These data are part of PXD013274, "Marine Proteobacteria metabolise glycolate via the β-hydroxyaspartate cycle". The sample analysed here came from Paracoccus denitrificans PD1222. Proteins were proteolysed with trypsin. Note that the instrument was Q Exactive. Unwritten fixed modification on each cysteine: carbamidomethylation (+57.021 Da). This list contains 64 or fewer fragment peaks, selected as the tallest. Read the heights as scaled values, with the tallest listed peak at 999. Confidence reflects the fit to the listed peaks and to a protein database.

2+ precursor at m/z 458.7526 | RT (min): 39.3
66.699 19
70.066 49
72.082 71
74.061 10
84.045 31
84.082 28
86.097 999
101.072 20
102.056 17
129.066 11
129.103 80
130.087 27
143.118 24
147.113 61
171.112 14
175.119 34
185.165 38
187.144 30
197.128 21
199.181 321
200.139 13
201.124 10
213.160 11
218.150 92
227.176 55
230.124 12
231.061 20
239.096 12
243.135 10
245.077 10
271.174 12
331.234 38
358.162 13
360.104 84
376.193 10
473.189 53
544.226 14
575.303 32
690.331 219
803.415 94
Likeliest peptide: LLDDELAK
ID confidence: 0.99
Elemental formula: C40H69N9O15
Precursor mass error: -0.7 ppm
Backbone bonds with an ion: 6 of 7
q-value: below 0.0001
Organism: Paracoccus denitrificans
Fragment assignments:
  86.097 imm. L/I
  199.181 a2
  690.331 y6
  803.415 y7
  218.150 y2
  360.104 int(DDE)
  129.103 y1-H2O
  147.113 y1
  227.176 b2
  473.189 int(LDDE)
  331.234 y3
  575.303 y5
  84.045 imm. E-H2O
  84.082 imm. K-NH3
  130.087 y1-NH3
  231.061 int(DD)
  102.056 imm. E
  358.162 int(DEL)
  200.139 y2-H2O
  245.077 int(DE)
  201.124 y2-NH3
  243.135 int(EL)